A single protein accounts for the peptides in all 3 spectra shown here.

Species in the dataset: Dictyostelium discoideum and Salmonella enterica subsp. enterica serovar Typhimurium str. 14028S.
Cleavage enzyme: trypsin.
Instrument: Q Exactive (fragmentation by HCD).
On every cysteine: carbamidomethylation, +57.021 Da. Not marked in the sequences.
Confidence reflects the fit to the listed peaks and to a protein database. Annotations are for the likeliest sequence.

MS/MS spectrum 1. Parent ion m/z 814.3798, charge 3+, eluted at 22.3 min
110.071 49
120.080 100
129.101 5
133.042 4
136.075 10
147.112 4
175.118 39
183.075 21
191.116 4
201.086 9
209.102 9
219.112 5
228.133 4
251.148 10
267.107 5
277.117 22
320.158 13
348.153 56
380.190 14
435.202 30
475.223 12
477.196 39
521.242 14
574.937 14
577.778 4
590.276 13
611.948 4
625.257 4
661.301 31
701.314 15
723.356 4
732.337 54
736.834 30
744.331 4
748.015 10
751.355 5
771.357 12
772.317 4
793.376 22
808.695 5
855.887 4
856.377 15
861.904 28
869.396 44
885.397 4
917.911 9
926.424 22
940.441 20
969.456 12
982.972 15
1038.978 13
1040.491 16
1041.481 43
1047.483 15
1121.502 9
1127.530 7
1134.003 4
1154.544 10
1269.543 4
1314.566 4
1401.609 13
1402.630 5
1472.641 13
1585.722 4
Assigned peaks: [(120.080, "imm F"), (348.153, "b(3)+"), (732.337, "y(6)+"), (110.071, "imm H"), (869.396, "y(7)+"), (1041.481, "y(9)+"), (175.118, "y(1)+"), (477.196, "b(4)+"), (661.301, "y(5)+"), (435.202, "y(7)++"), (736.834, "y(13)++"), (861.904, "y(15)++"), (277.117, "FE internal"), (793.376, "y(14)++"), (926.424, "y(16)++"), (183.075, "b(2)-H2O+"), (940.441, "y(8)+"), (1040.491, "b(9)+"), (856.377, "b(7)+"), (701.314, "y(12)++"), (982.972, "y(17)++"), (1047.483, "y(18)++"), (521.242, "y(9)++"), (380.190, "IEH internal"), (1472.641, "y(13)+"), (1401.609, "y(12)+"), (590.276, "b(5)+"), (320.158, "a(3)+"), (1038.978, "y(18)-NH3++"), (969.456, "b(8)+"), (475.223, "y(4)+"), (771.357, "y(20)+++"), (251.148, "HL internal"), (201.086, "b(2)+"), (917.911, "y(16)-NH3++"), (209.102, "AH internal"), (1127.530, "b(10)+"), (219.112, "AF internal"), (808.695, "precursor-NH3+++"), (267.107, "EH internal"), (751.355, "b(13)++"), (1134.003, "b(20)++"), (133.042, "imm C(cam)"), (577.778, "y(10)++"), (1269.543, "b(11)-H2O+"), (191.116, "AF-CO internal")]
Best match: [+42.0106]-SAFEIEHLASCITAHAWNADR [99%]

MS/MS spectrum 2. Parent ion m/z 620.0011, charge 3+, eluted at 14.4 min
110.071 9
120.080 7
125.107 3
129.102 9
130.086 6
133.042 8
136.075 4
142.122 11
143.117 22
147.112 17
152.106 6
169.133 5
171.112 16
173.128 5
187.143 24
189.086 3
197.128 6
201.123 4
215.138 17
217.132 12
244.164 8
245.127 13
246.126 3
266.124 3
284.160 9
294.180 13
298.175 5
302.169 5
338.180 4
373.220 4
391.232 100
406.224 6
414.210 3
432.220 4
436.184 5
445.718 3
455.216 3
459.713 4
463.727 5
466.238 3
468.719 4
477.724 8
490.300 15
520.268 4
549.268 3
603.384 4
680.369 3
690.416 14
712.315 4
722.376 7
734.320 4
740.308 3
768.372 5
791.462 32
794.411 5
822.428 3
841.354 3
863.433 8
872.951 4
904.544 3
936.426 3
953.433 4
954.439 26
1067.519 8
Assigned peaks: [(391.232, "y(3)+"), (791.462, "y(7)+"), (954.439, "b(8)+"), (187.143, "a(2)+"), (215.138, "b(2)+"), (147.112, "y(1)+"), (490.300, "y(4)+"), (690.416, "y(6)+"), (294.180, "y(2)+"), (245.127, "PF internal"), (217.132, "PF-CO internal"), (284.160, "TTV-H2O internal"), (110.071, "imm H"), (129.102, "y(1)-H2O+"), (477.724, "b(8)++"), (1067.519, "b(9)+"), (133.042, "imm C(cam)"), (120.080, "imm F"), (722.376, "y(12)++"), (130.086, "y(1)-NH3+"), (197.128, "b(2)-H2O+"), (794.411, "b(7)+"), (302.169, "TTV internal"), (173.128, "TV-CO internal"), (298.175, "b(3)-H2O+"), (201.123, "TV internal"), (338.180, "TVH internal"), (603.384, "y(5)+"), (373.220, "y(3)-H2O+"), (468.719, "b(8)-H2O++"), (872.951, "y(15)++"), (904.544, "y(8)+"), (822.428, "y(14)++"), (189.086, "TS internal"), (266.124, "HQ internal"), (936.426, "b(8)-H2O+"), (680.369, "b(6)+"), (466.238, "TVHQ internal")]
Best match: LTTVHQNCITSIVPFK [99%]

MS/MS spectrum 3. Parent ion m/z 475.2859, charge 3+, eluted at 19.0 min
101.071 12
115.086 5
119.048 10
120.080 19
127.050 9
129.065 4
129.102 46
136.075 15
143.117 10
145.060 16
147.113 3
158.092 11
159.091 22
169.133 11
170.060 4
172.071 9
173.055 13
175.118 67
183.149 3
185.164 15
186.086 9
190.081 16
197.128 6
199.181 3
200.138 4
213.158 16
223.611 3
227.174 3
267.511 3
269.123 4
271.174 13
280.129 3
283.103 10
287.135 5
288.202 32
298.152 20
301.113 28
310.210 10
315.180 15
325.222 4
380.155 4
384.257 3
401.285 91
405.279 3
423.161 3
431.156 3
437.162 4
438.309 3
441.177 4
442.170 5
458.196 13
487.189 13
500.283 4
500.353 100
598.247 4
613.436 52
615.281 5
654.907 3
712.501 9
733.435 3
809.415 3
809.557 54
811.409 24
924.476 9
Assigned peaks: [(500.353, "y(4)+"), (401.285, "y(3)+"), (175.118, "y(1)+"), (809.557, "y(7)+"), (613.436, "y(5)+"), (288.202, "y(2)+"), (301.113, "b(3)+"), (811.409, "b(7)+"), (159.091, "imm W"), (213.158, "VL internal"), (145.060, "a(2)+"), (315.180, "WK internal"), (185.164, "VL-CO internal"), (487.189, "b(4)+"), (173.055, "b(2)+"), (271.174, "y(2)-NH3+"), (101.071, "imm Q"), (169.133, "PV-CO internal"), (158.092, "y(1)-NH3+"), (310.210, "PVL internal"), (283.103, "b(3)-H2O+"), (186.086, "GQ internal"), (712.501, "y(6)+"), (197.128, "PV internal"), (615.281, "b(5)+"), (325.222, "KPV internal"), (227.174, "LL internal"), (199.181, "LL-CO internal"), (405.279, "y(7)++"), (654.907, "y(11)++"), (384.257, "y(3)-NH3+")]
Best match: DGQWKPVLVLLR [99%]

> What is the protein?
Actin-related protein 2/3 complex subunit 1 (arcA, O96622, Dictyostelium discoideum).

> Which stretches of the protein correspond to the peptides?
SAFEIEHLASCITAHAWNADR (2-22), DGQWKPVLVLLR (85-96), LTTVHQNCITSIVPFK (319-334).

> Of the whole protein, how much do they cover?
49/369 residues (13%).